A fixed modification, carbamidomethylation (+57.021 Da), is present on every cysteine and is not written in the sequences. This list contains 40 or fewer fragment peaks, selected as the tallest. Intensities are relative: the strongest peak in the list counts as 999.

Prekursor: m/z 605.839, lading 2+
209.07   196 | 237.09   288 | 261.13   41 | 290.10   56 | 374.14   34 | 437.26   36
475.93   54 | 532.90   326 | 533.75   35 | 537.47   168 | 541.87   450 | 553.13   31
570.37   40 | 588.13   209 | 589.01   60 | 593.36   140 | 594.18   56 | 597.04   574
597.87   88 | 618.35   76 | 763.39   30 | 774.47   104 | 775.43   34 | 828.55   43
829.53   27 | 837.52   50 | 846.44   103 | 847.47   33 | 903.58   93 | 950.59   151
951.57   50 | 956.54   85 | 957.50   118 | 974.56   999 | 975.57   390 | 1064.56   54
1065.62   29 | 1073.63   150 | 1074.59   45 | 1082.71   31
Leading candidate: HVAERPFLNK, probability 99%
Mods: none
Molecular formula: C55H87N17O14
Calculated monoisotopic mass: 1209.6618 Da
Share of listed intensity explained: 79%
Bonds covered: 8 of 9
Source protein: Pyruvate oxidase (poxB, A0A0H3KIX5)
Position in protein: 328-337
Organism: Staphylococcus aureus
Measured neutral mass: 1209.663 Da
Order not fixed by the main ion series: P6-F7
Assignments:
209.07   196 "a2" | 237.09   288 "b2" | 261.13   41 "y2" | 290.10   56 "b3-H2O" | 374.14   34 "y3" | 437.26   36 "b4"
475.93   54 "b8++" | 532.90   326 "b9++" | 533.75   35 "?" | 537.47   168 "y9++" | 541.87   450 "?" | 553.13   31 "?"
570.37   40 "?" | 588.13   209 "?" | 589.01   60 "?" | 593.36   140 "b5" | 594.18   56 "b5 M+1" | 597.04   574 "precursor-H2O++"
597.87   88 "?" | 618.35   76 "y5" | 763.39   30 "?" | 774.47   104 "y6" | 775.43   34 "y6 M+1" | 828.55   43 "?"
829.53   27 "?" | 837.52   50 "b7" | 846.44   103 "?" | 847.47   33 "?" | 903.58   93 "y7" | 950.59   151 "b8"
951.57   50 "b8 M+1" | 956.54   85 "y8-H2O" | 957.50   118 "y8-NH3" | 974.56   999 "y8" | 975.57   390 "y8 M+1" | 1064.56   54 "b9"
1065.62   29 "b9 M+1" | 1073.63   150 "y9" | 1074.59   45 "y9 M+1" | 1082.71   31 "?"

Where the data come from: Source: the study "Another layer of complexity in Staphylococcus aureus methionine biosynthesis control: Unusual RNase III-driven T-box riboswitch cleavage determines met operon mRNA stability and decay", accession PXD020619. Sampled organism(s): Staphylococcus aureus subsp. aureus str. Newman. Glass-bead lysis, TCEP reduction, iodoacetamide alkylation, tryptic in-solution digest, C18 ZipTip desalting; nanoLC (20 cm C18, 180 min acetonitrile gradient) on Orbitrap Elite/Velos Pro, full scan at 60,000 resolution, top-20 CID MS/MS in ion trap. The proteins had been digested by trypsin. Dissociation method: CID. The fragment scans are low resolution (about ±0.5 m/z).